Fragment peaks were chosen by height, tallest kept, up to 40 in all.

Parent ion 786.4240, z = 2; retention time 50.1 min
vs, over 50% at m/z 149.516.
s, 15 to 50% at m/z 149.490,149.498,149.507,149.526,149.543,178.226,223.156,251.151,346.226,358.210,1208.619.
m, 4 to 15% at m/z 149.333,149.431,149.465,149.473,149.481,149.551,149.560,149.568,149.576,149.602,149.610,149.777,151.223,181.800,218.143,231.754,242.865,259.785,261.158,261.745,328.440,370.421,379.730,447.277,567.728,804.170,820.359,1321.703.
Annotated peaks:
  261.158 y2 +NK
  358.210 y3 +P
  1208.619 y11
  1321.703 y12 +I
  251.151 b2 +HI
  346.226 b3-18
  447.277 b4-18
  223.156 a2
Potential peptides:
1. HIITYGTLSDIPNK - high
Chemical formula: C71H114N18O22; Theoretical neutral mass: 1570.8355 Da; Precursor error: -1.3 ppm; Observed mass: 1570.833 Da; Order not shown by the fragments: H1-I2, T4-I11, N13-K14

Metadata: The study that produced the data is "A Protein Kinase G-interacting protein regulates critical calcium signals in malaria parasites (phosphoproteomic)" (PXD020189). Origin (species): Plasmodium berghei ANKA. The study examines how the cGMP-dependent protein kinase PKG controls calcium signals in malaria parasites through its partner protein ICM1. Phosphoproteomic analysis in Plasmodium berghei gametocytes maps a densely phosphorylated ICM1 region whose phosphorylation depends on PKG activity. Experimental condition: strain: ANKA. The enzyme used for digestion was trypsin. The mass spectrometer used for acquisition was Orbitrap Fusion Lumos.